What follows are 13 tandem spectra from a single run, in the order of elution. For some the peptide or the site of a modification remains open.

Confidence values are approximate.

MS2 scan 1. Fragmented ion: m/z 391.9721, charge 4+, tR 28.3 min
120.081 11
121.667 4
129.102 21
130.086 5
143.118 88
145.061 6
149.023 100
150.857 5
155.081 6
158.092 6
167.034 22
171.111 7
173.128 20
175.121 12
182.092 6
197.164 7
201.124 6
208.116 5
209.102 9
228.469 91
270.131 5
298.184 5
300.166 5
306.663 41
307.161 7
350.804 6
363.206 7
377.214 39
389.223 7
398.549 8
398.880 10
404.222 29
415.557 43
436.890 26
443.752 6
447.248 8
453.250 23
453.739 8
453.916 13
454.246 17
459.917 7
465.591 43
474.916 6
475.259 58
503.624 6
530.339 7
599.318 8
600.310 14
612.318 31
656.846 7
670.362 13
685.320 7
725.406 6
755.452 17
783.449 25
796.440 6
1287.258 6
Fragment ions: 175.121 -> y1, 404.222 -> y4, 475.259 -> y5, 612.318 -> y6, 306.663 -> y6^2, 725.406 -> y7, 363.206 -> y7^2, 796.440 -> y8, 465.591 -> y14^3, 171.111 -> b2, 158.092 -> y1-NH3, 454.246 -> y9-NH3^2, 143.118 -> a2
Candidates, best first: {"GIGRGTVQALHATGAR": "probable"}
Modifications: none | Chemical formula: C65H113N25O20 | Matched intensity: 34% | Precursor neutral mass: 1563.859 Da | Residues the ladder does not order: G1-I2, G3-Q8, T13-A15

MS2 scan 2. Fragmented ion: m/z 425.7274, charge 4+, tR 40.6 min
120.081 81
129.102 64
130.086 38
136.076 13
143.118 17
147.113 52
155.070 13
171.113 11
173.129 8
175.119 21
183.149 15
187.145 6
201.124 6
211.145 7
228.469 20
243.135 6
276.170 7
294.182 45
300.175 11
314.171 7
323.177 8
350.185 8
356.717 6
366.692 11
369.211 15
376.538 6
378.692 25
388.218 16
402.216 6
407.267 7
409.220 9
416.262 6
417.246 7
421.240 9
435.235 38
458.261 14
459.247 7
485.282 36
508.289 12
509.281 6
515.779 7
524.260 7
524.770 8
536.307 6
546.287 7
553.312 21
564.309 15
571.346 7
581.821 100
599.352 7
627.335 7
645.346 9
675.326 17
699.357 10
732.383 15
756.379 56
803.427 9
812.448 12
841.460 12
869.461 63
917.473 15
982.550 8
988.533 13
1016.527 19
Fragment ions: 175.119 -> y1, 409.220 -> y3, 508.289 -> y4, 645.346 -> y5, 323.177 -> y5^2, 732.383 -> y6, 366.692 -> y6^2, 524.260 -> y9^2, 485.282 -> b4, 187.145 -> a2, 136.076 -> Y immonium
Candidates, best first: {"TLRNPADSISHVAYR": "probable"}
Modifications: none | Chemical formula: C73H118N24O23 | Matched intensity: 13% | Precursor neutral mass: 1698.880 Da | Residues the ladder does not order: T1-N4, P5-A6, D7-I9, A13-Y14
Probably co-isolated: IGHRYIEIFK/3 at m/z 425.91, with 147.113 -> y1, 171.113 -> b2, 294.182 -> y2, 407.267 -> y3, 536.307 -> y4, 627.335 -> b5, 869.461 -> b7, 982.550 -> b8

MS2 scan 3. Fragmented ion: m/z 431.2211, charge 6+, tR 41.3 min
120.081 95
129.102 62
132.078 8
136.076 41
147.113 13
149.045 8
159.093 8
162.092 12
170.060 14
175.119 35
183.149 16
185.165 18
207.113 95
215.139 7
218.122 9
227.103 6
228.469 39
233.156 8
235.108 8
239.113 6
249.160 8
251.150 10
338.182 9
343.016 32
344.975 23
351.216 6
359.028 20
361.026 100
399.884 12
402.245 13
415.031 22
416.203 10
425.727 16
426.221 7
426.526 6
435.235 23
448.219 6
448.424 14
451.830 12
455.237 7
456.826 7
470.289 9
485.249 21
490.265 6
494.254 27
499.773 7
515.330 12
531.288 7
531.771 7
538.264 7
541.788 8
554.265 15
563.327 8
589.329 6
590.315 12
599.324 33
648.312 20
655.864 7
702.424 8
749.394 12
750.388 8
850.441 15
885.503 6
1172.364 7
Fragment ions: 175.119 -> y1, 338.182 -> y2, 435.235 -> y3, 218.122 -> y3^2, 563.327 -> y4, 749.394 -> y6, 850.441 -> y7, 425.727 -> y7^2, 494.254 -> y8^2, 599.324 -> y10^2, 399.884 -> y10^3, 655.864 -> y11^2, 235.108 -> b2, 485.249 -> y8-H2O^2, 541.788 -> y9-H2O^2, 590.315 -> y10-H2O^2, 207.113 -> a2, 239.113 -> internal HT, 251.150 -> internal HL, 120.081 -> F immonium, 136.076 -> Y immonium
Candidates, best first: {"SFNQSSHLYAHLPIHTGEKPYR": "probable"}
Modifications: none | Chemical formula: C117H172N34O33 | Matched intensity: 44% | Precursor neutral mass: 2581.283 Da | Residues the ladder does not order: S1-F2, N3-H11, P13-I14, G17-E18

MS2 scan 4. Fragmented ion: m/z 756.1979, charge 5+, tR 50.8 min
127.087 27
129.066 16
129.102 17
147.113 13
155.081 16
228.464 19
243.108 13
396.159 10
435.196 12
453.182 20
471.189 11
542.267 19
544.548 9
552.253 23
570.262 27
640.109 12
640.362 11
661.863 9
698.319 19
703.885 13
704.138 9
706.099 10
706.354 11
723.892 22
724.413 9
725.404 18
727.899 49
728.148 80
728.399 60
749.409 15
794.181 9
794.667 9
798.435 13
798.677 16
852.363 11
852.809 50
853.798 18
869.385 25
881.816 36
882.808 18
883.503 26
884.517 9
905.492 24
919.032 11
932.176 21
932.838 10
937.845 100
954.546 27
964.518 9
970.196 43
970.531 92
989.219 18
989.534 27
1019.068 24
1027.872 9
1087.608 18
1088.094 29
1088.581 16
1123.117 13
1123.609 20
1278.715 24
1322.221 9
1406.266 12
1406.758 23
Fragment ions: 147.113 -> y1, 883.503 -> y16^2, 919.032 -> y17^2, 954.546 -> y18^2, 1019.068 -> y19^2, 1087.608 -> y20^2, 725.404 -> y20^3, 1123.117 -> y21^2, 1278.715 -> y24^2, 852.809 -> y24^3, 1322.221 -> y25^2, 881.816 -> y25^3, 905.492 -> y26^3, 1406.266 -> y27^2, 937.845 -> y27^3, 970.196 -> y28^3, 989.219 -> y29^3, 129.066 -> b2, 243.108 -> b4, 471.189 -> b8, 570.262 -> b9, 698.319 -> b10, 869.385 -> b12, 129.102 -> y1-H2O, 396.159 -> b7-H2O, 453.182 -> b8-H2O, 552.253 -> b9-H2O, 852.363 -> b12-NH3, 542.267 -> a9, 127.087 -> internal GP-CO, 155.081 -> internal GP, 970.531 -> y28^3 13C, 1123.609 -> y21^2 13C, 1406.758 -> y27^2 13C
Candidates, best first: {"AGGGGGGGVQNGPPASPTLAHEAAPLPAGRPRPTTNLFTK": "probable"}
Modifications: none | Chemical formula: C164H262N52O51 | Matched intensity: 60% | Precursor neutral mass: 3775.953 Da | Residues the ladder does not order: A1-G2, P17-L19, P25-T39

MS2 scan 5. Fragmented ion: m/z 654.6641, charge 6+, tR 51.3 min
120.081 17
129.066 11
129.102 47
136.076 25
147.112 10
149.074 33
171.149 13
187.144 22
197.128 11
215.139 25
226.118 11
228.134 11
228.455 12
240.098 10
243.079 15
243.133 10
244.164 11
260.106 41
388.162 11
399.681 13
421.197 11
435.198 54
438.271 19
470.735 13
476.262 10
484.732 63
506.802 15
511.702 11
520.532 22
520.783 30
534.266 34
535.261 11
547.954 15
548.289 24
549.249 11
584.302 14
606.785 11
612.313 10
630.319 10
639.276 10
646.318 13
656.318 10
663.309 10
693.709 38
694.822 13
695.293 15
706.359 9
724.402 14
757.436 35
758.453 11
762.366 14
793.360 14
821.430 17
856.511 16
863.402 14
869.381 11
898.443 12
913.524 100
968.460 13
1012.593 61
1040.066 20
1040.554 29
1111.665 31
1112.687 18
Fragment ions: 147.112 -> y1, 244.164 -> y2, 438.271 -> y4, 757.436 -> y6, 856.511 -> y7, 913.524 -> y8, 1012.593 -> y9, 506.802 -> y9^2, 1111.665 -> y10, 1040.066 -> y18^2, 693.709 -> y18^3, 260.106 -> b2, 388.162 -> b3, 129.102 -> y1-H2O, 243.079 -> b2-NH3, 793.360 -> b13-NH3^2, 476.262 -> internal GVYR, 136.076 -> Y immonium
Candidates, best first: {"MQQENM(+15.99)KPQEQLTLEPYERDHAVVVGVYRPPPK": "probable"}
Modifications: oxidation on M6 | Chemical formula: C172H272N48O53S2 | Matched intensity: 40% | Precursor neutral mass: 3921.941 Da | Residues the ladder does not order: M1-Q2, E4-E15, P16-V23, Y28-R29

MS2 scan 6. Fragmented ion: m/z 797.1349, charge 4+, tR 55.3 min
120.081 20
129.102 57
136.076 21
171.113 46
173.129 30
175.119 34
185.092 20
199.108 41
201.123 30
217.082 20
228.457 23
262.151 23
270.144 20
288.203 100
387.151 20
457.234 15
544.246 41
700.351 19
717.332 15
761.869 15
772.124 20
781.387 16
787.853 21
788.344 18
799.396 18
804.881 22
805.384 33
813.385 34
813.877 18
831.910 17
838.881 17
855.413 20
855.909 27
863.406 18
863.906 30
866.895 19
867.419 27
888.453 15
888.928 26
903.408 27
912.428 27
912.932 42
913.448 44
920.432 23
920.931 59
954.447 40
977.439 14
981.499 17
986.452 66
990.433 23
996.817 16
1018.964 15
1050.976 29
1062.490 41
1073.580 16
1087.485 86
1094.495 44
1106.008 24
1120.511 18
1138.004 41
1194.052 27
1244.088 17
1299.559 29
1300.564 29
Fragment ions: 175.119 -> y1, 288.203 -> y2, 717.332 -> y6, 903.408 -> y8, 990.433 -> y9, 1087.485 -> y10, 544.246 -> y10^2, 1299.559 -> y12, 866.895 -> y16^2, 1120.511 -> y20^2, 1194.052 -> y21^2, 199.108 -> b2, 700.351 -> b7, 171.113 -> a2, 387.151 -> internal PSSD, 120.081 -> F immonium, 136.076 -> Y immonium, 1300.564 -> y12 13C
Candidates, best first: {"TPSSDVLVFDYTKHPAKPDPSGECNPDLR": "probable"}
Modifications: none | Chemical formula: C139H213N37O47S | Matched intensity: 33% | Precursor neutral mass: 3184.510 Da | Residues the ladder does not order: T1-P2, S3-L7, D10-K13, H14-K17, P18-D19, G22-E23, C24-D27

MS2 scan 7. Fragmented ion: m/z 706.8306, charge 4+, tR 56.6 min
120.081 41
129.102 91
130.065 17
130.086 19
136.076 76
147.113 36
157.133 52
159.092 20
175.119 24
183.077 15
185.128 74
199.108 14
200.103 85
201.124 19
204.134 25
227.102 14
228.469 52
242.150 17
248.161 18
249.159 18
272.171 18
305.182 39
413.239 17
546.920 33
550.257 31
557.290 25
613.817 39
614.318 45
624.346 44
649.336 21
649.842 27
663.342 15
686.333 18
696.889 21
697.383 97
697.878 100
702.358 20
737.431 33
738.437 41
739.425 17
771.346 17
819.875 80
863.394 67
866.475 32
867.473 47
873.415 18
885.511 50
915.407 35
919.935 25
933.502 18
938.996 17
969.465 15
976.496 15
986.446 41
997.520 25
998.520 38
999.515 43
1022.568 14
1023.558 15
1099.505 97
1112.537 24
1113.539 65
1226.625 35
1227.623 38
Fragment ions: 147.113 -> y1, 248.161 -> y2, 819.875 -> y13^2, 546.920 -> y13^3, 863.394 -> y14^2, 919.935 -> y15^2, 557.290 -> b5, 686.333 -> b6, 915.407 -> b8, 986.446 -> b9, 1099.505 -> b10, 550.257 -> b10^2, 771.346 -> b14^2, 129.102 -> y1-H2O, 130.086 -> y1-NH3, 136.076 -> Y immonium
Candidates, best first: {"KAEDIENDALSPEEQEECRNYLTK": "probable"}
Modifications: none | Chemical formula: C117H186N32O47S | Matched intensity: 31% | Precursor neutral mass: 2823.293 Da | Residues the ladder does not order: K1-I5, N7-D8, P12-E14, Q15-L22
Probably co-isolated: LALDMEISAYRK/2 at m/z 705.38, with 185.128 -> b2, 413.239 -> b4, 624.346 -> y5, 737.431 -> y6, 866.475 -> y7, 997.520 -> y8, 1112.537 -> y9

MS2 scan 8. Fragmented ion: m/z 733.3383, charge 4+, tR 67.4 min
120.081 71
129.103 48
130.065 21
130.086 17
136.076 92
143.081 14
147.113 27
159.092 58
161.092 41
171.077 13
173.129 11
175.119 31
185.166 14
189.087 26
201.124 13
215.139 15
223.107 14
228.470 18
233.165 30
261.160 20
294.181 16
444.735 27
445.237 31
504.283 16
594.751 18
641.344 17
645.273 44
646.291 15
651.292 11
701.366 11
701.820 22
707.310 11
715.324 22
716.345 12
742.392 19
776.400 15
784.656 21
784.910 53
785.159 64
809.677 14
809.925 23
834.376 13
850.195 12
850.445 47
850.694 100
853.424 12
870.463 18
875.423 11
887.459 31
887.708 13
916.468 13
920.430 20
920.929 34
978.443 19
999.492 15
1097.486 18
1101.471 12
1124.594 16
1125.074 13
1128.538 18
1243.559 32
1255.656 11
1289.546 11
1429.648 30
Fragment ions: 147.113 -> y1, 294.181 -> y2, 1289.546 -> y11, 645.273 -> y11^2, 701.820 -> y12^2, 651.292 -> y16^3, 129.103 -> y1-H2O, 130.086 -> y1-NH3, 1097.486 -> y10-CH4SO, 920.430 -> b16-NH3^2, 120.081 -> F immonium, 136.076 -> Y immonium, 920.929 -> b16-NH3^2 13C
Candidates, best first: {"EAFGFEQAVREYTLQSFGEM(+15.99)ADNFK": "uncertain"}
Precursor neutral mass: 2929.324 Da

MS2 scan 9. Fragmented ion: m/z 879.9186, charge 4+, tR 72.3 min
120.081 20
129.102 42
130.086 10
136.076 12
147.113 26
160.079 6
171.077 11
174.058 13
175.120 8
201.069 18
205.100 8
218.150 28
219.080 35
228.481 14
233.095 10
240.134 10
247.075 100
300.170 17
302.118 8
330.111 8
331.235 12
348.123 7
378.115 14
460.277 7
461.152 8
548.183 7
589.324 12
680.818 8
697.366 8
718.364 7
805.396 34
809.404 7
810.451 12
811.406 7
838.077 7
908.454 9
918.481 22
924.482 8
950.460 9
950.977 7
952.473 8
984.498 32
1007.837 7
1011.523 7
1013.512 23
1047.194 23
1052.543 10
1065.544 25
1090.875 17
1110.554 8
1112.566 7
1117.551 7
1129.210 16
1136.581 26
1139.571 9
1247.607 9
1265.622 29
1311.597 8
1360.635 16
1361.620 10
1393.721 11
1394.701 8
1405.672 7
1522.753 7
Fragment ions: 147.113 -> y1, 218.150 -> y2, 331.235 -> y3, 460.277 -> y4, 589.324 -> y5, 718.364 -> y6, 805.396 -> y7, 918.481 -> y8, 1065.544 -> y9, 1136.581 -> y10, 1265.622 -> y11, 1393.721 -> y12, 697.366 -> y12^2, 1522.753 -> y13, 950.460 -> y16^2, 984.498 -> y25^3, 1013.512 -> y26^3, 1047.194 -> y27^3, 1090.875 -> y28^3, 1129.210 -> y29^3, 247.075 -> b2, 378.115 -> b3, 129.102 -> y1-H2O, 130.086 -> y1-NH3, 1247.607 -> y11-H2O, 461.152 -> b4-H2O, 548.183 -> b5-H2O, 219.080 -> a2, 205.100 -> internal MT-CO, 233.095 -> internal MT, 330.111 -> internal DMT-H2O, 348.123 -> internal DMT, 120.081 -> F immonium
Candidates, best first: {"MDMTSPEQSRNVLQFTEEKEAFISEEEIAK": "secure"}
Modifications: none | Chemical formula: C150H238N38O55S2 | Matched intensity: 69% | Precursor neutral mass: 3515.645 Da | Residues the ladder does not order: P6-Q14, F15-E17

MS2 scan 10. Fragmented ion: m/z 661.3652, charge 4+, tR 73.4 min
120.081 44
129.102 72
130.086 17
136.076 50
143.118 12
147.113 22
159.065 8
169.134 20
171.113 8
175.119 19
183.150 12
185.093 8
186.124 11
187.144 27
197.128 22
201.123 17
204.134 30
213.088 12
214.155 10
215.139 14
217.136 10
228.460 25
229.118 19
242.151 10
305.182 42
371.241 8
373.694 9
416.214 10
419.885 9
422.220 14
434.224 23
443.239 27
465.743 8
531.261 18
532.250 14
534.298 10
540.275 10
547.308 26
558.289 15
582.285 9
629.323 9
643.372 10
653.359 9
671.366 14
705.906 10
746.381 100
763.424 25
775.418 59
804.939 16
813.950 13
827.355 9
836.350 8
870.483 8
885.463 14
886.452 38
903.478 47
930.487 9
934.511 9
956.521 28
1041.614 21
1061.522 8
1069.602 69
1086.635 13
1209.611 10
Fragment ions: 147.113 -> y1, 204.134 -> y2, 305.182 -> y3, 434.224 -> y4, 547.308 -> y5, 775.418 -> y7, 903.478 -> y8, 671.366 -> y18^3, 215.139 -> b2, 371.241 -> b3, 186.124 -> b3^2, 534.298 -> b4, 746.381 -> b6, 373.694 -> b6^2, 422.220 -> b7^2, 956.521 -> b8, 1069.602 -> b9, 705.906 -> b12^2, 763.424 -> b13^2, 813.950 -> b14^2, 870.483 -> b15^2, 934.511 -> b16^2, 129.102 -> y1-H2O, 130.086 -> y1-NH3, 416.214 -> y4-H2O, 885.463 -> y8-H2O, 886.452 -> y8-NH3, 443.239 -> y8-H2O^2, 197.128 -> b2-H2O, 804.939 -> b14-H2O^2, 187.144 -> a2, 1041.614 -> a9, 185.093 -> internal PD-CO, 201.123 -> internal ID-CO, 213.088 -> internal PD, 214.155 -> internal IQ-CO, 229.118 -> internal ID, 242.151 -> internal IQ, 532.250 -> internal RYPD, 136.076 -> Y immonium
Candidates, best first: {"TIRYPDPLIKVNDTIQIDLETGK": "secure"}
Modifications: none | Chemical formula: C118H196N30O38 | Matched intensity: 76% | Precursor neutral mass: 2641.432 Da | Residues the ladder does not order: T1-I2, K10-N12, I17-D18

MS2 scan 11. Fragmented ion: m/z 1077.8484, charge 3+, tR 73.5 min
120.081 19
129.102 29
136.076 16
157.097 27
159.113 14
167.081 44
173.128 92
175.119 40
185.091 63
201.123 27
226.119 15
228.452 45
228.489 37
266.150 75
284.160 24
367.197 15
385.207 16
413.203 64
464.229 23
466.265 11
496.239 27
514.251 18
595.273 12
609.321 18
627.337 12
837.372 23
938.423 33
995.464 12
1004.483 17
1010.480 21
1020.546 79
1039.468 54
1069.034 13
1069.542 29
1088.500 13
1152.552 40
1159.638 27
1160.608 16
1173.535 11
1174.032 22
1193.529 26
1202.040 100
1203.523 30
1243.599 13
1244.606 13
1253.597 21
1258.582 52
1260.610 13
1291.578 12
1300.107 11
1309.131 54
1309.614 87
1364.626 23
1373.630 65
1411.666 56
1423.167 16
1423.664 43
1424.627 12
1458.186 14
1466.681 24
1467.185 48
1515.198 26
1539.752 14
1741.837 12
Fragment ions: 175.119 -> y1, 464.229 -> y4, 595.273 -> y5, 837.372 -> y7, 938.423 -> y8, 1039.468 -> y9, 1152.552 -> y10, 1253.597 -> y11, 1411.666 -> y13, 1539.752 -> y14, 1741.837 -> y16, 201.123 -> b2, 385.207 -> b4, 367.197 -> b4-H2O, 466.265 -> b5-H2O, 173.128 -> a2, 266.150 -> internal PSV-H2O, 284.160 -> internal PSV, 413.203 -> internal PSVE, 514.251 -> internal PSVET, 627.337 -> internal PSVETL
Candidates, best first: {"SLPSVETLGCTSVICSDKTGTLTTNQMSVCR": "probable"}
Modifications: none | Chemical formula: C131H227N37O49S4 | Matched intensity: 34% | Precursor neutral mass: 3230.523 Da | Residues the ladder does not order: S1-L2, P3-S4, V5-C15, S16-D17, T19-G20, N25-Q26, S28-C30

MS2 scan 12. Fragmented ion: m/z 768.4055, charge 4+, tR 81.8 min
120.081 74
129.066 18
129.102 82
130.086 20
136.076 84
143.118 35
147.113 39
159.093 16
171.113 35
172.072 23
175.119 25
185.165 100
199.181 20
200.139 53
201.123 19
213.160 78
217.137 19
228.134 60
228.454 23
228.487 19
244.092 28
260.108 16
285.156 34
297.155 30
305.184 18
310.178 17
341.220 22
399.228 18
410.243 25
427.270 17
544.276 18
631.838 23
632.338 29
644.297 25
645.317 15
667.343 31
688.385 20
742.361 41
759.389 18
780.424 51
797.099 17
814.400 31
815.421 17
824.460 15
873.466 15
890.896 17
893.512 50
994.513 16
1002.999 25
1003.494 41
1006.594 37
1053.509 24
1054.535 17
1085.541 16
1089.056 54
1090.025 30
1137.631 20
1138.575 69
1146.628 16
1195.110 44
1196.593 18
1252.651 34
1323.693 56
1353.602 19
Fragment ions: 147.113 -> y1, 310.178 -> y2, 645.317 -> y5, 742.361 -> y6, 1353.602 -> y11, 1002.999 -> y17^2, 1053.509 -> y18^2, 1089.056 -> y19^2, 1138.575 -> y20^2, 759.389 -> y20^3, 1195.110 -> y21^2, 171.113 -> b2, 285.156 -> b3, 129.102 -> y1-H2O, 130.086 -> y1-NH3, 143.118 -> a2, 341.220 -> internal INI, 120.081 -> F immonium, 136.076 -> Y immonium, 1003.494 -> y17^2 13C
Candidates, best first: {"LGNGINIIVATPGRLLDHMQNTPGFMYK": "probable"}
Modifications: none | Chemical formula: C137H220N38O38S2 | Matched intensity: 39% | Precursor neutral mass: 3069.593 Da | Residues the ladder does not order: L1-G2, G4-I7, P12-D17, H18-T22, G24-M26

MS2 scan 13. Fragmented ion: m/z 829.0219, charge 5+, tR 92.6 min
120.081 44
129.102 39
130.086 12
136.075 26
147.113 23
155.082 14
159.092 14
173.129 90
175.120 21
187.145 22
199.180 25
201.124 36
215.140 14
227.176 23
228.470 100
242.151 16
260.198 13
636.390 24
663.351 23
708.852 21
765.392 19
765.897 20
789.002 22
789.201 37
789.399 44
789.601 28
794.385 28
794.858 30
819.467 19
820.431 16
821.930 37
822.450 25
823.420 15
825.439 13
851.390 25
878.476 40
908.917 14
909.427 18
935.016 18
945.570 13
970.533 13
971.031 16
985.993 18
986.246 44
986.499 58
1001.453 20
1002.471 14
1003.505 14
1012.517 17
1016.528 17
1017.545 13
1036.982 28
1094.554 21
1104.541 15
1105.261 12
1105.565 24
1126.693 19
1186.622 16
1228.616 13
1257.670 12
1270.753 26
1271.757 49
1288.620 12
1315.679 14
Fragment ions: 147.113 -> y1, 260.198 -> y2, 663.351 -> y6, 794.385 -> y7, 1288.620 -> y11, 708.852 -> y12^2, 765.392 -> y13^2, 821.930 -> y14^2, 878.476 -> y15^2, 935.016 -> y16^2, 970.533 -> y17^2, 1228.616 -> y32^3, 789.002 -> y35^5, 201.124 -> b2, 129.102 -> y1-H2O, 130.086 -> y1-NH3, 173.129 -> a2, 120.081 -> F immonium, 765.897 -> y13^2 13C, 789.201 -> y35^5 13C, 789.399 -> y35^5 13C2, 789.601 -> y35^5 13C3, 971.031 -> y17^2 13C
Candidates, best first: {"SLPGCQEIAEEFRAQEIDGQALLLLKEDHLMSAMNIK": "probable"}
Modifications: none | Chemical formula: C179H294N48O58S3 | Matched intensity: 41% | Precursor neutral mass: 4140.073 Da | Residues the ladder does not order: S1-L2, P3-C5, Q6-Q20, E27-L30, S32-N35

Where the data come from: Species: Homo sapiens. Nuclear extracts (5 mg) immunoprecipitated with mNeonGreen-Trap magnetic agarose beads, on-bead trypsin/LysC digestion, C18 StageTip desalting; label-free nanoLC-MS/MS on Orbitrap Exploris 480. Conditions of this sample: strain: HEK-293T; material: nuclear extract; extract: mNeonGreen-Trap immunoprecipitation. For digestion, trypsin was used. The peptide ions were fragmented by HCD; the mass spectrometer was Orbitrap Exploris 480.